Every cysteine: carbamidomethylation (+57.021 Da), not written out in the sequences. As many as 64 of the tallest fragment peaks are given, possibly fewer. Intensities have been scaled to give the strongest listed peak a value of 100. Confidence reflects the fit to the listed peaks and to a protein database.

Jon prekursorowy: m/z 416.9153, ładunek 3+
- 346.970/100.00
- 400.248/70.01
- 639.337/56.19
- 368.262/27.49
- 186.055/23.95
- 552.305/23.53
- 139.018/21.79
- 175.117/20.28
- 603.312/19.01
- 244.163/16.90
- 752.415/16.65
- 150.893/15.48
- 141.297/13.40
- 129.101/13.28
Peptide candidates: {"KGTIPLSTYLR": "99%"}
Calculated monoisotopic mass: 1247.7238 Da; Precursor mass error: +0.2 ppm; Matched intensity: 43%; Backbone bonds with an ion: 5 of 10; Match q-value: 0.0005; Precursor neutral mass: 1247.724 Da
Peak labels: 400.248 [b4], 639.337 [y5], 552.305 [y4], 175.117 [y1], 752.415 [y6]

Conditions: Recorded for this sample: organism: Nicotiana benthamiana. Digested with trypsin. The measurements used Orbitrap Exploris 480 as the mass spectrometer and HCD for fragmentation.